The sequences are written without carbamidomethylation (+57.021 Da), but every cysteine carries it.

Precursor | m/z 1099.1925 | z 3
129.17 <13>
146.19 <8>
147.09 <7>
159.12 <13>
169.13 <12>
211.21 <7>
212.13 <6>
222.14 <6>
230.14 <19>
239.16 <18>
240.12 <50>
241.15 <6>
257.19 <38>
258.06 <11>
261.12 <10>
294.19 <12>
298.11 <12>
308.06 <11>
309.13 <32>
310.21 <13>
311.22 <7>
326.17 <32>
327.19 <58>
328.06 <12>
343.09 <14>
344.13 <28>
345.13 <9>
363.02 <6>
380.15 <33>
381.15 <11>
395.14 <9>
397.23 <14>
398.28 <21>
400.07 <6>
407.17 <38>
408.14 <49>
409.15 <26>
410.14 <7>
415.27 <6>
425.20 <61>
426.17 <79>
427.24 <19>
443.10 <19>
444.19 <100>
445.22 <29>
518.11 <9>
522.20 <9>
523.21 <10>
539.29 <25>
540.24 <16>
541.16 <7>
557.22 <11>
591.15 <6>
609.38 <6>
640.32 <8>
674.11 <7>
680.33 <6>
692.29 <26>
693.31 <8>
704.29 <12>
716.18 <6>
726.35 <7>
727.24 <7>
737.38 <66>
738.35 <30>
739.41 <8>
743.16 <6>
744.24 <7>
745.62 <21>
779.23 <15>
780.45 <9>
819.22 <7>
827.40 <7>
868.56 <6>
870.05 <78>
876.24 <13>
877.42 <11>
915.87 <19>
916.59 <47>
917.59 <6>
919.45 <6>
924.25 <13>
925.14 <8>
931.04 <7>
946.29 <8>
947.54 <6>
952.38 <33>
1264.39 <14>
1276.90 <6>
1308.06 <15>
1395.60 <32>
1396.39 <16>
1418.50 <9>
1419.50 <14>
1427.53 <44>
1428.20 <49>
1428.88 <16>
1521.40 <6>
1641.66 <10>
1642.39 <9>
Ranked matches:
  QQSVPAASSYDSPM[Oxidation]PPSMEDRAPLPPVPAEK - 65%
  QQSVPAASSYDSPMPPSM[Oxidation]EDRAPLPPVPAEK - 35%
Measured neutral mass: 3294.556 Da
Interpreted peaks for the first candidate: y1-H2O or b2 2+ (129.17), b2-H2O (239.16), b2-NH3 (240.12), b2 (257.19), b3-H2O (326.17), b3-NH3 (327.19), b3 (344.13), a4 (415.27), b4-H2O (425.20), b4 (443.10), y4 (444.19), y4 iso1 (445.22), b5-H2O (522.20), b5-NH3 (523.21), y6 (640.32), y7 (737.38), y7 iso1 (738.35), y15 2+ (819.22), y17 2+ (915.87), y23 2+ (1264.39), y24 2+ (1308.06), y27 2+ (1427.53), b16-H2O (1641.66)

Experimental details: Proteins were proteolysed with trypsin. Fragmented using HCD. Expect fragment mass errors of up to 0.5 m/z.